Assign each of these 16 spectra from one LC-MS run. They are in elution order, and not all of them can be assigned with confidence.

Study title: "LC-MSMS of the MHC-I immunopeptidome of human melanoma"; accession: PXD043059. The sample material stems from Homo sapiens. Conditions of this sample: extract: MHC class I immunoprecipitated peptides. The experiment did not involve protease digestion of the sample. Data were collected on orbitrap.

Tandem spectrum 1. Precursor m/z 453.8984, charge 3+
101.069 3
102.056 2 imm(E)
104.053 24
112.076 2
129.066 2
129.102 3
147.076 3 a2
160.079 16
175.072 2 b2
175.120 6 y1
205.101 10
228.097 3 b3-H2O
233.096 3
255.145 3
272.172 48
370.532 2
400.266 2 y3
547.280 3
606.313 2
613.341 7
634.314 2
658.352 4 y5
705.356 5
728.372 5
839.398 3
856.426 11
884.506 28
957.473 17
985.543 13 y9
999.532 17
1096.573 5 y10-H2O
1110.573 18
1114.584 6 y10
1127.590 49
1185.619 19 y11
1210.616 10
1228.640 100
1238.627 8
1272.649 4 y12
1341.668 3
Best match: SSAEGAAKEEPKR - 80%; else SSAEGAAKEEKPR - 10%
These differ by one swap of neighbours.

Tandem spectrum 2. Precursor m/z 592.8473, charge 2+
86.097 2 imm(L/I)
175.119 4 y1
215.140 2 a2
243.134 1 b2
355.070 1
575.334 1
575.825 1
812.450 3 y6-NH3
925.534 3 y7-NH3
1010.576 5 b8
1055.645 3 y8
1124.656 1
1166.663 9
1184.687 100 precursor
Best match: EIINQQRKR - 90%

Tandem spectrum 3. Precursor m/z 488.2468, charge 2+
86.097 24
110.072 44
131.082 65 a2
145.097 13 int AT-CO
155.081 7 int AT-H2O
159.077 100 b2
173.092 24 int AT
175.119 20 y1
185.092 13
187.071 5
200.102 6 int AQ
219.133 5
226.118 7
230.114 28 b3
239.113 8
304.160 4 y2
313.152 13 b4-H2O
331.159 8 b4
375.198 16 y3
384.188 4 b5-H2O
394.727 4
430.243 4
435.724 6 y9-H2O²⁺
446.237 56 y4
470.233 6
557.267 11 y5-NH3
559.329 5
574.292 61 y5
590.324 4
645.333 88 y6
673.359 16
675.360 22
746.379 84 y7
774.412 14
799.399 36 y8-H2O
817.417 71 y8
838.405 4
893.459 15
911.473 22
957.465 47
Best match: SAATAQAAER - 99%

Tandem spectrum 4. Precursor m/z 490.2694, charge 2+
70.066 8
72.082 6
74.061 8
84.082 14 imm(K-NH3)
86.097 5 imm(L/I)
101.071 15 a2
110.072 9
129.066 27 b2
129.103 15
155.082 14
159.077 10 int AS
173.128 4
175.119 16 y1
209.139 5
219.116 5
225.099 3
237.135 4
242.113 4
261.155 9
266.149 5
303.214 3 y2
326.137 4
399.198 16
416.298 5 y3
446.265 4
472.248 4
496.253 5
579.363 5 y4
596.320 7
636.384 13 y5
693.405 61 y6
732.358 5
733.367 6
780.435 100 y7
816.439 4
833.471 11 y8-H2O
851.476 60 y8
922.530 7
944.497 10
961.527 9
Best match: GAASGGYIKR - 99%

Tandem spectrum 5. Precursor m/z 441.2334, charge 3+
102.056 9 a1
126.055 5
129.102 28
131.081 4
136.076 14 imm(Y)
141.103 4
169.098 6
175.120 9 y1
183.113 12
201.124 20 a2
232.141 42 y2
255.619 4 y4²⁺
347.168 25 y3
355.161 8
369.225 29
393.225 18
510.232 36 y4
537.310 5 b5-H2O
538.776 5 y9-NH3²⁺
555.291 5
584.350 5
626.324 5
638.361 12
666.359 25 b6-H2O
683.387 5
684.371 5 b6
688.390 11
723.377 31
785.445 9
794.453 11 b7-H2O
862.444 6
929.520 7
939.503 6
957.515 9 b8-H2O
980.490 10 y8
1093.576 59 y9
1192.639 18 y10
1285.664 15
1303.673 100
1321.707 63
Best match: EVIRGEKYDGR - 99%
Likely co-fragmented peptide: SAPAADPPR, charge 2, m/z 441.23; its peaks: y3 369.23, y5 555.29, y6 626.32, y7 723.38

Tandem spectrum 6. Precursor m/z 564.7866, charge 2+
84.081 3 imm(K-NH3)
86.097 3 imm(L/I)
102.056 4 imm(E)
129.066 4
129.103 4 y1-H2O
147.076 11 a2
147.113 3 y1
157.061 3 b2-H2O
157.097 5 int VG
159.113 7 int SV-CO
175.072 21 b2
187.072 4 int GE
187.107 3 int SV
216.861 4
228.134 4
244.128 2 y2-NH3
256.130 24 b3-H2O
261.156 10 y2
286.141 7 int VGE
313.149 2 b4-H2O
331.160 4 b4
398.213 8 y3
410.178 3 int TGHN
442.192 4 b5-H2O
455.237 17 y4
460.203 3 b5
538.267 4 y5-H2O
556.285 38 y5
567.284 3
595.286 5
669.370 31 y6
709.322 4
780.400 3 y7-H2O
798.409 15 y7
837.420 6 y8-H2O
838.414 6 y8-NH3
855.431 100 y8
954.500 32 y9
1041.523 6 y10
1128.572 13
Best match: SSVGEITGHNK - 99%

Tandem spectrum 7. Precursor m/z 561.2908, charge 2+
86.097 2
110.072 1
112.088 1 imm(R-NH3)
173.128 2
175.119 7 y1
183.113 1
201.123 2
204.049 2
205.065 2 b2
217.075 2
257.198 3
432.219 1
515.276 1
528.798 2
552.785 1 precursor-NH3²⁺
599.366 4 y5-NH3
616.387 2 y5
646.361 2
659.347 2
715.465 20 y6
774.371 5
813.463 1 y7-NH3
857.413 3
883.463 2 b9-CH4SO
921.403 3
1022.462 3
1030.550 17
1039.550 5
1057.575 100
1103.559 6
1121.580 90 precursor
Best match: M(ox)GSDVSVVRR - 90%

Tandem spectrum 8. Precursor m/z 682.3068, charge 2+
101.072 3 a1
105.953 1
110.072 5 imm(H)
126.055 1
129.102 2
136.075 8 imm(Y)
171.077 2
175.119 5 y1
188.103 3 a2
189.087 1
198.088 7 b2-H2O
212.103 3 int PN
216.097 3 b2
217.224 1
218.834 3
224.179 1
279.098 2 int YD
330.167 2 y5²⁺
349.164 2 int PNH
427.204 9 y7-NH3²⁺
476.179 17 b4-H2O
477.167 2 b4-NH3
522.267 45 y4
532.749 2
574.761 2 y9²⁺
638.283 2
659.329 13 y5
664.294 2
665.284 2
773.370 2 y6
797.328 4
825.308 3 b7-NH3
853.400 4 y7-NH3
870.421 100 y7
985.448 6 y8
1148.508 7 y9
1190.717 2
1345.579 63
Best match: QSYDPNHPSYR - 99%

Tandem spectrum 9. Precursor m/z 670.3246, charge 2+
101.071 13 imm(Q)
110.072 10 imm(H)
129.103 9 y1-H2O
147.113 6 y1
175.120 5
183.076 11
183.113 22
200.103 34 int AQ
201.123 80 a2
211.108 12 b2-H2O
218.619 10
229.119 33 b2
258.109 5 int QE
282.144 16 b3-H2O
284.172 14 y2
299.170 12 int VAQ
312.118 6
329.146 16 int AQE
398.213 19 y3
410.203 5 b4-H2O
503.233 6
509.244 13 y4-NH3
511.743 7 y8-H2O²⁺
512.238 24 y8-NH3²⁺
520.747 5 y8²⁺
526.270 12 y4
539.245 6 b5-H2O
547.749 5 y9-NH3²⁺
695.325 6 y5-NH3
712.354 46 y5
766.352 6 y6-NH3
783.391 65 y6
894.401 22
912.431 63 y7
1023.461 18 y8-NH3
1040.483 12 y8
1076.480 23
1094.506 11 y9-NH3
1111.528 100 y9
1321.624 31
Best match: EVAQEAWQNHK - 99%

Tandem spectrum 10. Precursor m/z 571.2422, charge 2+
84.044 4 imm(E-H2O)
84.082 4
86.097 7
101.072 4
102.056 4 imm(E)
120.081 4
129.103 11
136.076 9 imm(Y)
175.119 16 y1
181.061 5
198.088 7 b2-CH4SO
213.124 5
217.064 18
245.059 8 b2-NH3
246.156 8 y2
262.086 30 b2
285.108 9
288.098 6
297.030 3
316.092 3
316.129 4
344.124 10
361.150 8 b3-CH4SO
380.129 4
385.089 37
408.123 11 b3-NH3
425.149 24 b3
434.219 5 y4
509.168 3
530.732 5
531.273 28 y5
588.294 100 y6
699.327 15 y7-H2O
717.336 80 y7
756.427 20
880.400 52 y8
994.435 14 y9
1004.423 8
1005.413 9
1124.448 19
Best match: M(ox)NYEGPGMAR - 99%

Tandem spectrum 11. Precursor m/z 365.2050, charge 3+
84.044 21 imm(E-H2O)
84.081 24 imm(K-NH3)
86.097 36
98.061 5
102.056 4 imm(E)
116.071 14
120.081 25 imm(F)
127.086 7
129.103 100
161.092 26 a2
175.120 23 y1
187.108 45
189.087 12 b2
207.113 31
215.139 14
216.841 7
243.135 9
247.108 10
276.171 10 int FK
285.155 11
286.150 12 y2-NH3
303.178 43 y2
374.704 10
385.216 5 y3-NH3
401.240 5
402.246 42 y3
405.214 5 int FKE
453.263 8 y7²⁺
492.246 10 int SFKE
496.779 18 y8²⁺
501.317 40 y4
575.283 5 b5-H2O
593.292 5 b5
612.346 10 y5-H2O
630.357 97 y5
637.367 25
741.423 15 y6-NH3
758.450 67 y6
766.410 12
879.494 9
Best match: TSFKEVVQR - 99%

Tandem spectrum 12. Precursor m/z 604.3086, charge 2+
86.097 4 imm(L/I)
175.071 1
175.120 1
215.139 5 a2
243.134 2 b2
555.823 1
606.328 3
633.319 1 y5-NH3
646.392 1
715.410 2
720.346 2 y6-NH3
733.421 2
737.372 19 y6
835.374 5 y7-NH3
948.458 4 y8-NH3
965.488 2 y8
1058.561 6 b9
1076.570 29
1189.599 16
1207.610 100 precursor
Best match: EIIDSSTRRM - 90%

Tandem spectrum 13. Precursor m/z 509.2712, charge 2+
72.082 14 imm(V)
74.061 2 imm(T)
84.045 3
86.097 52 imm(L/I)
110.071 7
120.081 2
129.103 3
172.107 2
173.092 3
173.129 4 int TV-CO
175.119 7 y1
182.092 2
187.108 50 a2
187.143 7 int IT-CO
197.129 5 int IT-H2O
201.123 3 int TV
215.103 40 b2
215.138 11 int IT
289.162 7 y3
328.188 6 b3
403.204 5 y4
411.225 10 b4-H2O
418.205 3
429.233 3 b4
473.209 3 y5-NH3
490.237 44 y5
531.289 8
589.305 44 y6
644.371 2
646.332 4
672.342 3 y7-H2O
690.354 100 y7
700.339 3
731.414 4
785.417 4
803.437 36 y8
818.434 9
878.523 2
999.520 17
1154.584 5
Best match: DVITVSNGGR - 99%

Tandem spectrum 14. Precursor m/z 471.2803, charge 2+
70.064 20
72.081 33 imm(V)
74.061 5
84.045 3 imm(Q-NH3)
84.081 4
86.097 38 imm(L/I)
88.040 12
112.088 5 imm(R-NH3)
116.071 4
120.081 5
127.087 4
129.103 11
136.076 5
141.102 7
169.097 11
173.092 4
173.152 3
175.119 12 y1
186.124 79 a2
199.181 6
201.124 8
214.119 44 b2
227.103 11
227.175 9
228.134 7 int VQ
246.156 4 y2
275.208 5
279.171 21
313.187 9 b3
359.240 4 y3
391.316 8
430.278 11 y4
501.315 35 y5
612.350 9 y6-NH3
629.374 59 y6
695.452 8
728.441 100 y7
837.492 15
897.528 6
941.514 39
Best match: NVVQAAIAR - 99%

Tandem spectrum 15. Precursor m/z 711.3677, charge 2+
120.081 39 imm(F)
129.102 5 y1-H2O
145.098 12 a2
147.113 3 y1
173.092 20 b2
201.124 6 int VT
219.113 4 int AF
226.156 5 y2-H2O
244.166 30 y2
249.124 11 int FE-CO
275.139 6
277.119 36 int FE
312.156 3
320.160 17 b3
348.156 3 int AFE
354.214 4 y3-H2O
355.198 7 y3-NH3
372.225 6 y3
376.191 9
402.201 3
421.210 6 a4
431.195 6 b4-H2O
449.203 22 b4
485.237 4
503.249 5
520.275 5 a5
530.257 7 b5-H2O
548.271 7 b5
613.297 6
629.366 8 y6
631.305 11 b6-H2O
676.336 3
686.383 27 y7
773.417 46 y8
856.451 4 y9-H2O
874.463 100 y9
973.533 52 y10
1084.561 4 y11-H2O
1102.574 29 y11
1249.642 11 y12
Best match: TAFEVTSGGSLQPK - 99%

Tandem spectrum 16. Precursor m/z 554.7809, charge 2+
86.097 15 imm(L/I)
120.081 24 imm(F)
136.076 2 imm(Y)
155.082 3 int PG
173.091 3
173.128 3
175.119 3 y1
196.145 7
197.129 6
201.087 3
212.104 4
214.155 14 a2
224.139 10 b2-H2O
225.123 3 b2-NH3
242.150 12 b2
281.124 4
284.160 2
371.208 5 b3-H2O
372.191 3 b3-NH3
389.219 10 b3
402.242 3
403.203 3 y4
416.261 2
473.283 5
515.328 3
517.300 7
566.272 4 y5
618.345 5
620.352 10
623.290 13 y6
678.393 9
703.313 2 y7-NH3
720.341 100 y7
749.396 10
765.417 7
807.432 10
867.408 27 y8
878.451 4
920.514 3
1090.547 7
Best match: QLFPGYGNGR - 99%
Likely co-fragmented peptide: STIEYVIQR, charge 2, m/z 554.80; its peaks: y3 416.26, y4 515.33, y5 678.39, y6 807.43, y7 920.51